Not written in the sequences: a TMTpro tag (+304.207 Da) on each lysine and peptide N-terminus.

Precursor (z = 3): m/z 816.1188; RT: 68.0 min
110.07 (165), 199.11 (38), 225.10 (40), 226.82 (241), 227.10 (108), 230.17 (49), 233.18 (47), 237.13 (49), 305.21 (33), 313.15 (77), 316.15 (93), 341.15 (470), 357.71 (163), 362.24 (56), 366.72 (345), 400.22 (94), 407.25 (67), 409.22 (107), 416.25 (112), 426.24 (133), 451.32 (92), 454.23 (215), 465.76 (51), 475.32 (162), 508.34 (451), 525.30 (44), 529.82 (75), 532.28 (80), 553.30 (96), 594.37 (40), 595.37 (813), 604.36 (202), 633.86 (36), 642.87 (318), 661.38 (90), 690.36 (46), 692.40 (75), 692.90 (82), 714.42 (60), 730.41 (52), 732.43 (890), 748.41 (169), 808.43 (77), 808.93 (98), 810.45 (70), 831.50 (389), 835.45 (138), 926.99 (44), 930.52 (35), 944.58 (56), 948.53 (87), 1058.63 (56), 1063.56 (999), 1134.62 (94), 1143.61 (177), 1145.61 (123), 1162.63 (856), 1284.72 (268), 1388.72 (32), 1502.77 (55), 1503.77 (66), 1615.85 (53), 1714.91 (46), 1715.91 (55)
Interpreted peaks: y1 = 451.32, y2 = 508.34, y3 = 595.37, y4 = 732.43, y4(2+) = 366.72, y5 = 831.50, y5(2+) = 416.25, y6 = 944.58, y7 = 1058.63, y7(2+) = 529.82, y9 = 1284.72, y9(2+) = 642.87, y10(2+) = 692.40, b1 = 362.24, b2 = 475.32, b3 = 604.36, b4 = 661.38, b5 = 748.41, b6 = 835.45, b7 = 948.53, b8 = 1063.56, b9 = 1162.63, b11 = 1388.72, b12 = 1502.77, b13 = 1615.85, b14 = 1714.91, y4-18 = 714.42, y4-18(2+) = 357.71, y5-18(2+) = 407.25, y9-18(2+) = 633.86, b5-18 = 730.41, b7-18 = 930.52, precursor-17(3+) = 810.45, int PE-28 = 199.11, int HS = 225.10, int PE = 227.10, int VH = 237.13, int SLD = 316.15, int PEN = 341.15, int PENI = 454.23, int PENIV = 553.30, int PENIVH = 690.36, Imm-H = 110.07, cleaved tag = 305.21, y10(2+)+i = 692.90, b12+i = 1503.77, b14+i = 1715.91
Suggested sequence: GIEGSSLDVPENIVHSGK
Estimated confidence: secure, 99%
PTMs: only the fixed ones
Error: -0.6 ppm
Intensity explained: 85%
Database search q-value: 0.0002
Measured neutral mass: 2445.335 Da

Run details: Proteolysis was carried out with trypsin. What were the spectra measured on? Orbitrap Fusion Lumos.